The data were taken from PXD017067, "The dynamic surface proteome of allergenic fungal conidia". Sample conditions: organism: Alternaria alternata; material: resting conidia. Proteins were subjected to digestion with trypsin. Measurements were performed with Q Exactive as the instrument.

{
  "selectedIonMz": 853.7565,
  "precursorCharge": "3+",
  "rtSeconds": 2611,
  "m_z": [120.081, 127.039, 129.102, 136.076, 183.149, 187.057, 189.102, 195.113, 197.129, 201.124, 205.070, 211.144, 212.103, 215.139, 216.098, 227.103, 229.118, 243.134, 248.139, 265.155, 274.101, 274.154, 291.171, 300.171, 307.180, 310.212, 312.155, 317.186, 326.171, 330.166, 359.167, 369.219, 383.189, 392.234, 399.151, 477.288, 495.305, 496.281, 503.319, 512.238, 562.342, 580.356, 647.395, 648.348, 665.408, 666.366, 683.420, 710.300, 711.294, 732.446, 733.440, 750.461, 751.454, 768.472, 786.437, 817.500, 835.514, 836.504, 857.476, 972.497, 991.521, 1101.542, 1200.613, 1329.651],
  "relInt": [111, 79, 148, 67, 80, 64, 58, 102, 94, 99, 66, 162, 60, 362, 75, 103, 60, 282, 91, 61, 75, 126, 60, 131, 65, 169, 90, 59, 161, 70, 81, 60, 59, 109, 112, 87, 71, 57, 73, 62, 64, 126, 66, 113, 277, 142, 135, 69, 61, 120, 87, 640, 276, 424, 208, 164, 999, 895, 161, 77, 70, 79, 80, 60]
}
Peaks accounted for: 503.319 [y4+], 786.437 [y7+ +PAD], 857.476 [y8+ +A], 972.497 [y9+ +D], 1101.542 [y10+ +E], 1200.613 [y11+ +V], 1329.651 [y12+ +E], 243.134 [b2+ +IE], 330.166 [b3+ +S], 129.102 [y1-H2O+], 312.155 [b3-H2O+], 383.189 [b4-H2O+], 496.281 [b5-H2O+], 215.139 [a2+]
First choice: IESALSDAMAQLEVEDAPADDLKK
Conf.: 90%
Monoisotopic mass: 2558.2422 Da
Cleavages seen: 9 of 23
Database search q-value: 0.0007
Precursor neutral mass: 2558.248 Da
Order not shown by the fragments: I1-E2, A4-L12, P18-D20, D21-K24